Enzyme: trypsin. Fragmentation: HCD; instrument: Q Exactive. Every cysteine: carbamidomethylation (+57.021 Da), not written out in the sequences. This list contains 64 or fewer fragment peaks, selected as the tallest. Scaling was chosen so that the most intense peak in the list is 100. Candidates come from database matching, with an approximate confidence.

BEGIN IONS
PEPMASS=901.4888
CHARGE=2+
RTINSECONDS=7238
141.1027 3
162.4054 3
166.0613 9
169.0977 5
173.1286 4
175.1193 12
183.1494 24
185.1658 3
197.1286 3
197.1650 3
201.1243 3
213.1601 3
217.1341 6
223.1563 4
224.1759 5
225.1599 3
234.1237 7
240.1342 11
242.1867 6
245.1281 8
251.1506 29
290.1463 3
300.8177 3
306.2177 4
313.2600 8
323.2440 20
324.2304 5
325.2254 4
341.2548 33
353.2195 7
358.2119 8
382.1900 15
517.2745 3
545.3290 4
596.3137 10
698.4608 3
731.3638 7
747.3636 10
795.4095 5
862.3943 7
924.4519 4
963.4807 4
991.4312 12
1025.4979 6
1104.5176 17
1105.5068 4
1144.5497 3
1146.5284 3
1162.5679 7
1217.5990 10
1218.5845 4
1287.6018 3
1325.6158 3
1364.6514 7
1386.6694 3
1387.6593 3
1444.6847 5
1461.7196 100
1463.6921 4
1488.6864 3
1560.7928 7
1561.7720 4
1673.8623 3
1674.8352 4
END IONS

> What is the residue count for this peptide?
Peptide length = 15 residues.

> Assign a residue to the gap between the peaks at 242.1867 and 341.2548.
The separation is 99.0681, consistent with valine (V) at residue mass 99.0684.

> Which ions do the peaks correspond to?
175.1193  y(1)
290.1463  y(2)
517.2745  y(4)
747.3636  y(6)
862.3943  y(7)
991.4312  y(8)
1104.5176  y(9)
1217.5990  y(10)
1461.7196  y(12)
731.3638  y(12)(2+)
1560.7928  y(13)
1673.8623  y(14)
242.1867  b(2)
341.2548  b(3)
698.4608  b(6)
1444.6847  y(12)-NH3
224.1759  b(2)-H2O
225.1599  b(2)-NH3
323.2440  b(3)-H2O
324.2304  b(3)-NH3
313.2600  a(3)
185.1658  internal LV-CO
197.1286  internal VP
213.1601  internal LV
217.1341  internal PF-CO
245.1281  internal PF
358.2119  internal PFL

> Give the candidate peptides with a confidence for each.
1) KLVPFLLEDTENLDR 0.99